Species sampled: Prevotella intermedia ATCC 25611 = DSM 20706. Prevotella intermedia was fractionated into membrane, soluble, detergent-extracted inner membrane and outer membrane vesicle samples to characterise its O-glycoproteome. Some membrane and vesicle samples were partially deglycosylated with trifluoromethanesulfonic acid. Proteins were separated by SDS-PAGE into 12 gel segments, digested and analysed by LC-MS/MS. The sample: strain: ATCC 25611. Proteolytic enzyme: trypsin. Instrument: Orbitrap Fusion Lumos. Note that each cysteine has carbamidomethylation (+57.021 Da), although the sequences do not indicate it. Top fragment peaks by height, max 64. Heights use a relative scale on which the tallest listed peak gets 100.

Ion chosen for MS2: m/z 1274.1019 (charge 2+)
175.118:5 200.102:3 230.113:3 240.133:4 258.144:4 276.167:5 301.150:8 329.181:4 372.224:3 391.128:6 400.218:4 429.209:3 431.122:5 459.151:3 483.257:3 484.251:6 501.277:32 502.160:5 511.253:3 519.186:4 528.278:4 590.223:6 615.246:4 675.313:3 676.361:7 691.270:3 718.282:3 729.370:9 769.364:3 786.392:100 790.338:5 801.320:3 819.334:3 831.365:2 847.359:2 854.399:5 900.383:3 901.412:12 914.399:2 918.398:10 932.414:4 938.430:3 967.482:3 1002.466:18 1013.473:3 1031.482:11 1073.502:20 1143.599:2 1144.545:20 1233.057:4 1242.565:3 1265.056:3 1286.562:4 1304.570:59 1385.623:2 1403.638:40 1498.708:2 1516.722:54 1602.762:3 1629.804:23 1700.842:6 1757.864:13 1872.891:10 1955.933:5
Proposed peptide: VTGAAQM(ox)DGAILVCAATDGPMPQTR (prob. 0.99)
Molecular formula: C104H175N31O37S3
Precursor error: -1.4 ppm
Matched intensity: 78%
Species: Prevotella intermedia
Precursor neutral mass: 2546.189 Da
Specificity: one end was not made by the enzyme
Marked peaks:
- y1, 175.118
- internal AQ, 200.102
- internal QT, 230.113
- b3-H2O, 240.133
- b3, 258.144
- y2, 276.167
- internal TGAA, 301.150
- b4, 329.181
- a5, 372.224
- internal QM(ox)D, 391.128
- b5, 400.218
- y4-NH3, 484.251
- y4, 501.277
- b6-NH3, 511.253
- b6, 528.278
- b7, 675.313
- y6, 729.370
- y7-NH3, 769.364
- y7, 786.392
- b8, 790.338
- b9, 847.359
- b10-CH4SO, 854.399
- b10-H2O, 900.383
- y8, 901.412
- b10, 918.398
- b11-CH4SO, 967.482
- y9, 1002.466
- b11-H2O, 1013.473
- b11, 1031.482
- y10, 1073.502
- y12-H2O, 1286.562
- y12, 1304.570
- y13-H2O, 1385.623
- y14-H2O, 1498.708
- y14, 1516.722
- y15, 1629.804
- y16, 1700.842
- y17, 1757.864
- y18, 1872.891
- y19-CH4SO, 1955.933